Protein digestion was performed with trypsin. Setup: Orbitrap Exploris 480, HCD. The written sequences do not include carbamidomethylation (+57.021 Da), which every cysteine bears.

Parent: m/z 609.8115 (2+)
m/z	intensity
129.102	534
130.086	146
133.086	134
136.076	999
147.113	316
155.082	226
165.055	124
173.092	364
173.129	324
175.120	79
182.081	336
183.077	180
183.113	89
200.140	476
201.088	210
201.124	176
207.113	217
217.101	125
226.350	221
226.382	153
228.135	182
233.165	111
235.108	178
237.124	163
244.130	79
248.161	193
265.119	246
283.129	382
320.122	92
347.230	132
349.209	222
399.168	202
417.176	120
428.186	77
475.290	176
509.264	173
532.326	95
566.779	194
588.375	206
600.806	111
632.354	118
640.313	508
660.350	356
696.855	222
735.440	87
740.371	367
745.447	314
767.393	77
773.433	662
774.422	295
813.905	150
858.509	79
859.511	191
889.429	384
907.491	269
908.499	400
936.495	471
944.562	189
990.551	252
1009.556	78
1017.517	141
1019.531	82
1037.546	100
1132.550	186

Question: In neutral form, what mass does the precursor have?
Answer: Using (m/z − 1.00728) × 2, the mass is 1217.608 Da.

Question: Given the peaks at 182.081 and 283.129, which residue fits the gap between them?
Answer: Spacing 101.048 -> threonine (T), residue mass 101.048.

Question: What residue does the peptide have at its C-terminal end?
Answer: The residue is tyrosine (Y).

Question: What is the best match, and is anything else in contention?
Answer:
1) FRENLIYTY, 98%

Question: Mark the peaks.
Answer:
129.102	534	n/a
130.086	146	n/a
133.086	134	n/a
136.076	999	imm(Y)
147.113	316	n/a
155.082	226	n/a
165.055	124	n/a
173.092	364	n/a
173.129	324	n/a
175.120	79	n/a
182.081	336	y1
183.077	180	n/a
183.113	89	n/a
200.140	476	n/a
201.088	210	n/a
201.124	176	n/a
207.113	217	n/a
217.101	125	n/a
226.350	221	n/a
226.382	153	n/a
228.135	182	n/a
233.165	111	n/a
235.108	178	n/a
237.124	163	n/a
244.130	79	n/a
248.161	193	n/a
265.119	246	y2-H2O
283.129	382	y2
320.122	92	n/a
347.230	132	n/a
349.209	222	n/a
399.168	202	n/a
417.176	120	n/a
428.186	77	y3-H2O
475.290	176	n/a
509.264	173	n/a
532.326	95	n/a
566.779	194	n/a
588.375	206	n/a
600.806	111	precursor-H2O++
632.354	118	a5
640.313	508	n/a
660.350	356	b5
696.855	222	n/a
735.440	87	n/a
740.371	367	n/a
745.447	314	n/a
767.393	77	n/a
773.433	662	b6
774.422	295	n/a
813.905	150	n/a
858.509	79	n/a
859.511	191	n/a
889.429	384	n/a
907.491	269	n/a
908.499	400	a7
936.495	471	b7
944.562	189	n/a
990.551	252	n/a
1009.556	78	a8
1017.517	141	n/a
1019.531	82	b8-H2O
1037.546	100	b8
1132.550	186	n/a

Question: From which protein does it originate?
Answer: Unconventional myosin-Ic (MYO1C, O00159), residues 71 to 79.

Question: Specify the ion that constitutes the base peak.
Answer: At m/z 136.076: imm(Y), corresponding to the immonium ion of tyrosine.

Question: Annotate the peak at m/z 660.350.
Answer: m/z 660.350, ion b5, the first 5 residues (FRENL), charge 1+.

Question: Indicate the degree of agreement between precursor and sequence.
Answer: m/z (calc) = 609.8113; error = +0.3 ppm.